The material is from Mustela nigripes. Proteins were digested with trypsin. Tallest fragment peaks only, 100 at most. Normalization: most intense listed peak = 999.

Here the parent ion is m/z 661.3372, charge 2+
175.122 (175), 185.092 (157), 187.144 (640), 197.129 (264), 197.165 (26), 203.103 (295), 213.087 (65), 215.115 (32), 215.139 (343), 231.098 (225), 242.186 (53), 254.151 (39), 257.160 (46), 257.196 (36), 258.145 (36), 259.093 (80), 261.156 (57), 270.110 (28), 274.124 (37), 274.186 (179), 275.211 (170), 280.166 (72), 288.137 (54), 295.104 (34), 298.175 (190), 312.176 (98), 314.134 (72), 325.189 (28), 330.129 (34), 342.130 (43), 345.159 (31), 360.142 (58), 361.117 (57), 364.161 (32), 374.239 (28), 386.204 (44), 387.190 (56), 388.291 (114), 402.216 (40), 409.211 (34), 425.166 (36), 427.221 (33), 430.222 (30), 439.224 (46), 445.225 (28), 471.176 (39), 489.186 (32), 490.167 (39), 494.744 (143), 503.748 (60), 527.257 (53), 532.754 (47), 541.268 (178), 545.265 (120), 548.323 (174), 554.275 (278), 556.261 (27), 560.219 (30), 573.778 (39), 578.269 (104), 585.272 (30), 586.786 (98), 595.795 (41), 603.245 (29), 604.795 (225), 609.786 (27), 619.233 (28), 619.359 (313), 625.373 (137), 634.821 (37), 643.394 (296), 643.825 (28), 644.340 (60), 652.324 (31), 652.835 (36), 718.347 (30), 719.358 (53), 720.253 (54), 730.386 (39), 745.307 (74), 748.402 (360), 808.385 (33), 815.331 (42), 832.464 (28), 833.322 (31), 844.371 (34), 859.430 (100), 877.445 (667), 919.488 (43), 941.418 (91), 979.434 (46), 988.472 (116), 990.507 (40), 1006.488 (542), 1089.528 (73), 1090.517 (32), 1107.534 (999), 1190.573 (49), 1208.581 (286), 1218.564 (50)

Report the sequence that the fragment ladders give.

The precursor is at m/z 661.3372, its charge is 2+, and its neutral mass is 1320.660 Da.

y series, read from the C-terminus, starting from water plus a proton (19.018):
y2 275.211: +256.193 = perhaps K + K
y3 388.291: +113.080 = L/I
y4 548.323: +160.032 = C(+57.02)
y5 619.359: +71.036 = A
y6 748.402: +129.043 = E
y7 877.445: +129.043 = E
y8 1006.488: +129.043 = E
y9 1107.534: +101.046 = T
y10 1208.581: +101.047 = T
From the final y ion to the whole peptide (MH+): 113.09 = L/I

b-ion series, N-terminus onward, starting at 1.007 (a proton):
b2 215.139: +214.132 = a mass that would fit L/I + T
b4 445.225: +230.086 = a mass that would fit E + T

Sequence with mass gaps: LTTEEEAC[+57.0215]L[256.193 Da]. Read L as L or I.

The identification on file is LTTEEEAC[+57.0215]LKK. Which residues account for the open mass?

KK accounts for the 256.193 gap (calc. 256.190).
Calculated mass 1320.660 Da; observed 1320.660 Da.

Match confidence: 99%
Fragment ions: y2 = 275.211; y3 = 388.291; y4 = 548.323; y5 = 619.359; y6 = 748.402; y7 = 877.445; y7^2 = 439.224; y8 = 1006.488; y8^2 = 503.748; y9 = 1107.534; y9^2 = 554.275; y10 = 1208.581; y10^2 = 604.795; b2 = 215.139; b4 = 445.225; y2-18 = 257.196; y6-18 = 730.386; y7-18 = 859.430; y7-18^2 = 430.222; y8-18 = 988.472; y8-18^2 = 494.744; y9-18 = 1089.528; y9-17 = 1090.517; y9-18^2 = 545.265; y10-18 = 1190.573; y10-18^2 = 595.795; b2-18 = 197.129; b3-18 = 298.175; b4-18 = 427.221; b5-18 = 556.261; a2 = 187.144; int TT-18 = 185.092; int TT = 203.103; int TE-18 = 213.087; int TE = 231.098; int LK = 242.186; int EE = 259.093; int C[+57.0215]L = 274.124; int EEA = 330.129; int TEE-18 = 342.130; int AC[+57.0215]L = 345.159; int TEE = 360.142; int EAC[+57.0215] = 361.117; int C[+57.0215]LK = 402.216; int TEEE = 489.186